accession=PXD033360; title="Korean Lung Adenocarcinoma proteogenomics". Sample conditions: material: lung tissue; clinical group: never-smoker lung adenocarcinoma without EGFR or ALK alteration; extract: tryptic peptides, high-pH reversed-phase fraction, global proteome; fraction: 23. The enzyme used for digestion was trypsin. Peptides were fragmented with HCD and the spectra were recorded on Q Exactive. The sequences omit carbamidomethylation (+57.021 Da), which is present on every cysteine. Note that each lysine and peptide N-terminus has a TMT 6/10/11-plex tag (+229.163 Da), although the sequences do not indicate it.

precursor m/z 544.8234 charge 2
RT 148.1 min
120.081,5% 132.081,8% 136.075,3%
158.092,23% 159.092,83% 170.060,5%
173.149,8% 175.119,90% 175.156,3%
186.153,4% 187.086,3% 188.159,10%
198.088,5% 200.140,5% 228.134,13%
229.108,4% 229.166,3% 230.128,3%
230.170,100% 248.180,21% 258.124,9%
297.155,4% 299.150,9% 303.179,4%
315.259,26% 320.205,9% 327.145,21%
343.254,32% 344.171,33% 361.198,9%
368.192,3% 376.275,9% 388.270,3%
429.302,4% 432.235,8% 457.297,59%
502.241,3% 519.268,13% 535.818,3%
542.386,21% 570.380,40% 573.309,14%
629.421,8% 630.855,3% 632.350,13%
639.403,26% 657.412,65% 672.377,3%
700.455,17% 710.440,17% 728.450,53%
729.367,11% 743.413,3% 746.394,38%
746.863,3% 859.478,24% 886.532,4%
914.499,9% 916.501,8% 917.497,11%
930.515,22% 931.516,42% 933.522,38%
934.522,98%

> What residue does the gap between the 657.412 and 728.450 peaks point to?
They sit 71.038 apart, and that matches alanine (A) (residue mass 71.037).

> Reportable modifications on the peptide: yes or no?
None.

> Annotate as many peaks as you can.
175.119 -> y1 +R | 361.198 -> y2 +W | 432.235 -> y3 +A | 519.268 -> y4 +S | 632.350 -> y5 +L | 746.394 -> y6 +N | 343.254 -> b1 +L | 457.297 -> b2 +N | 570.380 -> b3 +L | 657.412 -> b4 +S | 728.450 -> b5 +A | 158.092 -> y1-NH3 | 344.171 -> y2-NH3 | 502.241 -> y4-NH3 | 729.367 -> y6-NH3 | 639.403 -> b4-H2O | 710.440 -> b5-H2O | 315.259 -> a1 | 429.302 -> a2 | 542.386 -> a3 | 629.421 -> a4 | 700.455 -> a5 | 535.818 -> p-H2O 2+ | 200.140 -> internal NL-CO | 228.134 -> internal NL | 230.128 -> internal AW-CO | 258.124 -> internal AW | 159.092 -> imm(W) | 230.170 -> intact tag

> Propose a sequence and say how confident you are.
1. LNLSAWR | 0.99

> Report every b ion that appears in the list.
b1, b2, b3, b4 and b5.

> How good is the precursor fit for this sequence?
Taking 544.8243 as the calculated m/z, the error equals -1.7 ppm.

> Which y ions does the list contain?
y1, y2, y3, y4, y5 and y6.

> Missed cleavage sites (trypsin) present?
No site was missed.